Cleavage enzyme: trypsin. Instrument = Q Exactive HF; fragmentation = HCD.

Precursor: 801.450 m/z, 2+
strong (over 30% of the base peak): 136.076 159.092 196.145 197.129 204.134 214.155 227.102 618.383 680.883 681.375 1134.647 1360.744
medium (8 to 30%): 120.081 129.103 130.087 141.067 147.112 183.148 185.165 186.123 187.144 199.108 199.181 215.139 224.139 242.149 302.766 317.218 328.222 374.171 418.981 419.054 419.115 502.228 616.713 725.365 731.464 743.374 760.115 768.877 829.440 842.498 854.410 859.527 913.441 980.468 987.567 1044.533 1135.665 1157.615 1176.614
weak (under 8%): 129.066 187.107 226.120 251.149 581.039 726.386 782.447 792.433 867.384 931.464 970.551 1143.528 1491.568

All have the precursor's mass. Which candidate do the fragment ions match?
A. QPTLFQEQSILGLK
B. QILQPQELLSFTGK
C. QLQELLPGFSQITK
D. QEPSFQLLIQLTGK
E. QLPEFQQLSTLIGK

Select E (QLPEFQQLSTLIGK). Matched ions (b and y): 3 for A, 5 for B, 4 for C, 2 for D and 12 for E.

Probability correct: 0.99
Interpreted peaks:
120.081: imm F
129.103: y1-H2O
130.087: y1-NH3
147.112: y1
186.123: y2-H2O
187.107: y2-NH3
187.144: int TL-CO
197.129: int TL-H2O
199.108: int PE-CO
204.134: y2
214.155: a2
215.139: int TL
224.139: b2-H2O
227.102: int PE
242.149: b2
317.218: y3
328.222: int TLI
374.171: int PEF
502.228: int PEFQ
618.383: y6
680.883: y12(2+)
725.365: b6-H2O
731.464: y7
743.374: b6
792.433: precursor-H2O(2+)
842.498: y8-NH3
854.410: b7-NH3
859.527: y8
970.551: y9-NH3
987.567: y9
1134.647: y10
1360.744: y12